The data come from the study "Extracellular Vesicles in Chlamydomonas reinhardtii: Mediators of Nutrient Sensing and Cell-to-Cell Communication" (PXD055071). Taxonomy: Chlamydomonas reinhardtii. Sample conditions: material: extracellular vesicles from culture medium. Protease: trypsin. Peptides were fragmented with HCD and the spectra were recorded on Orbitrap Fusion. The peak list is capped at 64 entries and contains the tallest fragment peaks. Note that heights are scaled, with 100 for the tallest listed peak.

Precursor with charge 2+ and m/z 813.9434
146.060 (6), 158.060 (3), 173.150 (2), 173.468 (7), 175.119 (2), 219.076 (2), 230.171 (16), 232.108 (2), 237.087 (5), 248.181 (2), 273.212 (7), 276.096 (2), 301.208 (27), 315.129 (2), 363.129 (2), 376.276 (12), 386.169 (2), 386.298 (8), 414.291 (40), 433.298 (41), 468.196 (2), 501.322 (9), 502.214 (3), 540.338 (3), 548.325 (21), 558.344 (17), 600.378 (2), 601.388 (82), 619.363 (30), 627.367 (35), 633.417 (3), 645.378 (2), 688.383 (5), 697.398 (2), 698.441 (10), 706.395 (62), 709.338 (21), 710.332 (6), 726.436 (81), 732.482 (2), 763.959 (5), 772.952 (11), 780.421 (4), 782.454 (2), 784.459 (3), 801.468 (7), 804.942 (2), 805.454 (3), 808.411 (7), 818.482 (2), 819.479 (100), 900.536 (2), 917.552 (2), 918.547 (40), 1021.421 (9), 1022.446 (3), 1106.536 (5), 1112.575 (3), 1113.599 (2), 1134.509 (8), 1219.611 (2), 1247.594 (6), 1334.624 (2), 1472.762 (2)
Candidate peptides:
#1 (+229.16)-AISGC(+47.98)VLSADGK(+229.16)	fairly high, 90%
PTMs: a TMT 6/10/11-plex tag on the N-terminus, trioxidation on C5 and a TMT 6/10/11-plex tag on K12
Monoisotopic mass: 1625.8700 Da
Mass error: +1.4 ppm
Bonds covered: 11 of 11
Explained peaks:
819.479: y6
706.395: y5
433.298: y2
414.291: b2
918.547: y7
619.363: y4
301.208: b1
709.338: b5
548.325: y3
558.344: b4
230.171: intact tag
376.276: y1
501.322: b3
386.298: a2
273.212: a1
801.468: y6-H2O
808.411: b6
688.383: y5-H2O
540.338: b4-H2O
900.536: y7-H2O
804.942: prec-H2O^2